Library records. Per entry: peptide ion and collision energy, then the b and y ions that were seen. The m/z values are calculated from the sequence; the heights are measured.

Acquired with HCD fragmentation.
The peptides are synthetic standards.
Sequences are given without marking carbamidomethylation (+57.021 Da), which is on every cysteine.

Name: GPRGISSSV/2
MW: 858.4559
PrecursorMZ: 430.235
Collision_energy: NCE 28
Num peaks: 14
118.086 54 y1
205.118 64 y2
284.664 4 b6^2
292.150 4 y3
311.183 4 b3
328.180 3 b7^2
368.204 2 b4
371.696 3 b8^2
379.182 2 y4
481.288 24 b5
568.320 40 b6
655.352 75 b7
705.389 1 y7
742.384 100 b8

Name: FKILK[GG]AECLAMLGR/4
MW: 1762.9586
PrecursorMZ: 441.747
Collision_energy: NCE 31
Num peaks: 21
173.116 2 y3^2
175.119 11 y1
232.140 27 y2
238.636 5 y4^2
276.171 15 b2
345.224 54 y3
389.255 11 b3
459.244 3 y11^3
472.782 7 b7^2
476.265 100 y4
502.339 13 b4
547.302 39 y5
552.797 9 b8^2
609.339 3 b9^2
644.858 2 b10^2
660.386 3 y6
744.477 7 b5
815.514 4 b6
820.417 1 y7
944.556 5 b7
1104.587 2 b8

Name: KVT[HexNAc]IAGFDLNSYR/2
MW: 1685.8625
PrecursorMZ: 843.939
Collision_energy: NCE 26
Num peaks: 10
175.119 3 y1
228.171 26 b2
539.257 6 y4
652.341 32 y5
767.368 20 y6
914.437 19 y7
971.458 100 y8
1042.495 93 y9
1155.579 30 y10
1459.706 11 y11

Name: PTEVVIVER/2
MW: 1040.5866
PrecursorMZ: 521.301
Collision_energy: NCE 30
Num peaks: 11
175.119 13 y1
199.108 39 b2
328.150 37 b3
403.230 11 y3
427.219 27 b4
516.314 45 y4
526.287 6 b5
615.382 63 y5
714.451 45 y6
843.493 100 y7
944.541 90 y8

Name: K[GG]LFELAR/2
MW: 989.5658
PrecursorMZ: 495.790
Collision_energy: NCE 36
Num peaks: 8
175.119 12 y1
246.156 6 y2
356.229 3 b2
359.240 13 y3
488.283 16 y4
503.298 3 b3
635.351 100 y5
748.435 41 y6

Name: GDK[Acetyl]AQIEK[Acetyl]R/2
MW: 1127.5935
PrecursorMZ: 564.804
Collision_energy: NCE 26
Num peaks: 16
173.056 2 b2
175.119 10 y1
343.161 94 b3
345.224 23 y2
414.198 37 b4
474.267 72 y3
478.780 38 y7^2
536.293 3 y8^2
542.257 15 b5
587.351 77 y4
655.341 15 b6
715.410 100 y5
784.384 3 b7
786.447 98 y6
954.489 3 b8
956.552 3 y7

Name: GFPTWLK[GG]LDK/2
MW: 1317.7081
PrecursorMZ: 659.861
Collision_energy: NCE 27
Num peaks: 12
147.113 2 y1
205.097 3 b2
262.140 2 y2
375.224 2 y3
557.816 100 y8^2
617.362 4 y4
631.351 2 y9^2
730.446 6 y5
916.525 10 y6
1017.573 7 y7
1057.583 2 b8
1114.625 16 y8

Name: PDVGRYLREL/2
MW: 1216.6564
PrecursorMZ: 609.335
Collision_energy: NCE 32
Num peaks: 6
132.102 6 y1
213.087 9 b2
479.267 6 b8^2
503.296 100 y8^2
543.788 6 b9^2
693.393 3 y5

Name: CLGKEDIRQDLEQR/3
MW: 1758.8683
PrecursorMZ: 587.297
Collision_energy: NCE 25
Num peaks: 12
274.122 4 b2
303.178 8 y2
529.291 100 y8^2
545.304 3 y4
586.805 30 y9^2
608.293 4 b10^2
651.326 5 y10^2
703.308 38 b6
715.373 4 y11^2
729.356 9 b12^2
743.884 35 y12^2
800.426 3 y13^2

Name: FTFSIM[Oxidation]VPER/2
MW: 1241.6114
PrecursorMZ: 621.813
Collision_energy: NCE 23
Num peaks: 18
175.119 4 y1
249.123 52 b2
380.705 6 y6^2
396.192 5 b3
401.214 51 y3
424.221 3 y7^2
483.224 11 b4
497.755 100 y8^2
500.283 20 y4
548.279 19 y9^2
596.308 7 b5
647.318 63 y5
743.343 6 b6
760.402 34 y6
842.412 11 b7
847.434 68 y7
994.503 92 y8
1095.550 9 y9

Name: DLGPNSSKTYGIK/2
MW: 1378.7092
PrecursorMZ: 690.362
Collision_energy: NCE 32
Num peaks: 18
147.113 21 y1
229.118 24 b2
260.197 5 y2
286.140 8 b3
317.218 16 y3
383.193 2 b4
480.282 14 y4
499.269 4 y9^2
547.796 100 y10^2
576.306 89 y11^2
581.329 21 y5
632.848 8 y12^2
799.394 1 b8
997.531 42 y9
1094.584 31 y10
1120.527 2 b11
1151.605 42 y11
1233.611 1 b12

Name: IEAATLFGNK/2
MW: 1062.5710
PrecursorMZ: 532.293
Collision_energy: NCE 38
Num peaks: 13
147.113 10 y1
243.134 100 b2
261.156 27 y2
314.171 23 b3
318.177 62 y3
385.208 2 b4
465.246 70 y4
578.330 22 y5
679.377 23 y6
750.414 19 y7
803.430 4 b8
821.452 48 y8
950.494 20 y9

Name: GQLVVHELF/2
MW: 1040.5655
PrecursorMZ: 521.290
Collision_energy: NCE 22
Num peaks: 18
166.086 59 y1
186.087 91 b2
279.170 5 y2
299.171 42 b3
382.208 5 b7^2
398.240 14 b4
408.213 2 y3
428.750 7 y7^2
438.751 13 b8^2
492.779 3 y8^2
497.308 4 b5
545.272 20 y4
634.367 3 b6
644.340 39 y5
743.409 62 y6
763.410 14 b7
856.493 100 y7
876.494 69 b8